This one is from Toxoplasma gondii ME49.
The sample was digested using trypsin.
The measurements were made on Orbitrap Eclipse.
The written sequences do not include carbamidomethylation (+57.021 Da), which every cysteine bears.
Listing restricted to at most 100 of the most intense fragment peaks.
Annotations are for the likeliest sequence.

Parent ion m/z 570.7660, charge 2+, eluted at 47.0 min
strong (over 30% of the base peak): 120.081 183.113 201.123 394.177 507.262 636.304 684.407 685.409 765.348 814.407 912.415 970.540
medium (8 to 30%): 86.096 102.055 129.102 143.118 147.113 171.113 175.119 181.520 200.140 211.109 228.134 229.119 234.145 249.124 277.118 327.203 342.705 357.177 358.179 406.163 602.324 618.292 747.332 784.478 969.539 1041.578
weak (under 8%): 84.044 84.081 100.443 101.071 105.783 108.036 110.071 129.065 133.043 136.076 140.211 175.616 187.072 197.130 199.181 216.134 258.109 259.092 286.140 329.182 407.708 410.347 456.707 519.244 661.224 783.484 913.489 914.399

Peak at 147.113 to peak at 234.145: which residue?
They sit 87.032 apart, and that matches serine (S) (residue mass 87.032).

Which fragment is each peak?
imm(E-H2O) 84.044, imm(K-NH3) 84.081, imm(L/I) 86.096, a1+ 102.055, imm(F) 120.081, y1-H2O+ 129.102, imm(C(cam)) 133.043, y1+ 147.113, a2+ 201.123, b2-H2O+ 211.109, y2-H2O+ 216.134, b2+ 229.119, y2+ 234.145, internal FE-CO 249.124, internal EE 259.092, internal FE 277.118, b3-H2O+ 358.179, y3+ 394.177, internal FEE 406.163, y7++ 456.707, y4+ 507.262, internal FEEL 519.244, y5-H2O+ 618.292, y5+ 636.304, y6-H2O+ 747.332, y6+ 765.348, y7+ 912.415

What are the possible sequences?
{"EVFEELCSK": "high"}
Probably co-isolated: VAGEVPLAVER [z=2] - b2+ 171.113, y1+ 175.119, b3+ 228.134, b4+ 357.177, y6+ 684.407, y9+ 969.539